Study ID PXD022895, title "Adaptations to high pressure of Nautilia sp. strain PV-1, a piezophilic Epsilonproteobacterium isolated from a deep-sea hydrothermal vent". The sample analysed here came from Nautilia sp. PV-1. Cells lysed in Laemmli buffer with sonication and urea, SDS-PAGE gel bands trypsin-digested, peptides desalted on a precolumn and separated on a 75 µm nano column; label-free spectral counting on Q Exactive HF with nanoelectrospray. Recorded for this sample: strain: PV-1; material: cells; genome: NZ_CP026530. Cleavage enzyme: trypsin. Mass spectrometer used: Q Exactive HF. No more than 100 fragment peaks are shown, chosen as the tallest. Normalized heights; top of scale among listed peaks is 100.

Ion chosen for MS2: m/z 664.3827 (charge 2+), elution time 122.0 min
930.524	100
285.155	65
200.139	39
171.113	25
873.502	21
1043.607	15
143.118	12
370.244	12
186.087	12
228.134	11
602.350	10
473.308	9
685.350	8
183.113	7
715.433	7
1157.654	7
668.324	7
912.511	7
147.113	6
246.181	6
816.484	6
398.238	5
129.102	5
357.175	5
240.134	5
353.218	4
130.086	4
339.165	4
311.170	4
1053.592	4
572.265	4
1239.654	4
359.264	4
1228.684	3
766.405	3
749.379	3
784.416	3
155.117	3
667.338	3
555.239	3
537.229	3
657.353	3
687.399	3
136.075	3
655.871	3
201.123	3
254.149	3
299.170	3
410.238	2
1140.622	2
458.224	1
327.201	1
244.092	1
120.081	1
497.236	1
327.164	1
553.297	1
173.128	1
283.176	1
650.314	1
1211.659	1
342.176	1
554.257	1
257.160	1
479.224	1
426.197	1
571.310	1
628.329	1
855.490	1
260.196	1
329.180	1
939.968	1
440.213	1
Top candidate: VANIGGTIENIVK
Match confidence: confident, 99%
Competing matches: none found
PTMs: none; Chemical formula: C58H102N16O19; Calculated monoisotopic mass: 1326.7507 Da; Precursor mass error: +0.1 ppm; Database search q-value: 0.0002; Order not shown by the fragments: none
What each peak is:
147.113: y1
246.181: y2
359.264: y3
473.308: y4
602.350: y5
715.433: y6
816.484: y7
873.502: y8
930.524: y9
1043.607: y10
1157.654: y11
1228.684: y12
171.113: b2
285.155: b3
398.238: b4
129.102: y1-H2O
130.086: y1-NH3
855.490: y8-H2O
912.511: y9-H2O
1140.622: y11-NH3
1211.659: y12-NH3
143.118: a2
257.160: a3
370.244: a4
655.871: precursor-NH3^2
186.087: int AN
200.139: int NI-CO
228.134: int NI
244.092: int EN
299.170: int ANI
327.201: int NIV
329.180: int IGGT
339.165: int IEN-H2O
342.176: int NIGG
357.175: int IEN
458.224: int TIEN